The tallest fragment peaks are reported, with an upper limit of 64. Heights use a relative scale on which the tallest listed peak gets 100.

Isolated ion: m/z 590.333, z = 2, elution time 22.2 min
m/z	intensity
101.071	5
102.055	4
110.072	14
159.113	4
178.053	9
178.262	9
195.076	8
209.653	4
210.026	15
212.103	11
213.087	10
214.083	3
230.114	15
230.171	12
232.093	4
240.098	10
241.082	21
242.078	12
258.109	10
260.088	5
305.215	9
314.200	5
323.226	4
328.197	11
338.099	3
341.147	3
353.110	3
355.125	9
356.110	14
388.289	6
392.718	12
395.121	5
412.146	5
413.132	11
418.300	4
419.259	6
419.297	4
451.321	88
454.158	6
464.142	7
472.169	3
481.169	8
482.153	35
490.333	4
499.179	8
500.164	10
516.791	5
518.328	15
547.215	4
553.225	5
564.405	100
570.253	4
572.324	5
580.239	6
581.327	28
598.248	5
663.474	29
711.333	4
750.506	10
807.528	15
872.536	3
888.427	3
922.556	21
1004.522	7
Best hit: QEDGSVLK[TMTpro] (very high, 99%)
Formula: C44[13C]7H87N11[15N]2O18
Calculated mass: 1178.6468 Da
Bond coverage: 6 of 7
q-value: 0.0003
Protein: Protein-glutamine gamma-glutamyltransferase 2 (Tgm2, P21981)
Position in protein: 407-414
Organism: Mus musculus
Precursor neutral mass: 1178.651 Da
Residues the ladder does not order: Q1-E2
Peak labels: 564.405 is y2, 451.321 is y1, 663.474 is y3, 581.327 is parent-H2O++, 241.082 is b2-NH3, 922.556 is y6, 230.114 is a2, 807.528 is y5, 356.110 is b3-NH3, 242.078 is int DGS-H2O, 413.132 is b4-NH3, 258.109 is b2, 500.164 is b5-NH3, 240.098 is b2-H2O, 750.506 is y4, 305.215 is whole tag, 355.125 is b3-H2O, 499.179 is b5-H2O, 260.088 is int DGS, 101.071 is a1, 598.248 is b6-H2O, 412.146 is b4-H2O, 711.333 is b7-H2O, 102.055 is imm(E)

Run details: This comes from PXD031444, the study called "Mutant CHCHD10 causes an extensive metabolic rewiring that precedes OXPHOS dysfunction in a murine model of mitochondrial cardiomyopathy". Sample from Mus musculus. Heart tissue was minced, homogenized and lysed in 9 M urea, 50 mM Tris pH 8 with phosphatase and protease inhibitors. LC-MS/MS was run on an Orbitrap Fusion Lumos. The sample: material: heart. The proteins were cleaved with trypsin. Fragmentation was carried out by HCD, with Orbitrap Fusion Lumos as the instrument.